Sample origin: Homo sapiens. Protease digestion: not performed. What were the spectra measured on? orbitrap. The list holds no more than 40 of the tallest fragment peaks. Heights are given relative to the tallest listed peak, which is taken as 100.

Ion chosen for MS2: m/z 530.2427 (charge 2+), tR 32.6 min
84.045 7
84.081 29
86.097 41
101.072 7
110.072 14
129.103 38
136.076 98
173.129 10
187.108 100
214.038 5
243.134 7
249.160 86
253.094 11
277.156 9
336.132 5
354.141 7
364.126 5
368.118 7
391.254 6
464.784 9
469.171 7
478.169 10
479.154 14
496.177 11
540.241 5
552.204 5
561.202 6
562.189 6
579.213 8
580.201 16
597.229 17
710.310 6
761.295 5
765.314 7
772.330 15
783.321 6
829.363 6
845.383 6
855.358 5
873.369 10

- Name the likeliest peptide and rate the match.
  {"YIQDHDTPA": "98%"}

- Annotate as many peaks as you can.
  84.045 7 Q-NH3 immonium
84.081 29 n/a
86.097 41 L/I immonium
101.072 7 Q immonium
110.072 14 H immonium
129.103 38 n/a
136.076 98 Y immonium
173.129 10 n/a
187.108 100 y2
214.038 5 n/a
243.134 7 n/a
249.160 86 a2
253.094 11 DH internal
277.156 9 b2
336.132 5 HDT-H2O internal
354.141 7 HDT internal
364.126 5 n/a
368.118 7 DHD internal
391.254 6 n/a
464.784 9 n/a
469.171 7 DHDT internal
478.169 10 n/a
479.154 14 n/a
496.177 11 QDHD internal
540.241 5 y5
552.204 5 n/a
561.202 6 n/a
562.189 6 n/a
579.213 8 n/a
580.201 16 n/a
597.229 17 n/a
710.310 6 n/a
761.295 5 n/a
765.314 7 y7-H2O
772.330 15 b6
783.321 6 y7
829.363 6 n/a
845.383 6 a7
855.358 5 b7-H2O
873.369 10 b7

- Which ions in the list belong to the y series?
  y2, y5 and y7.

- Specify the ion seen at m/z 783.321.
  The annotation at m/z 783.321 is y7, which stands for the last 7 residues (QDHDTPA), charge 1+.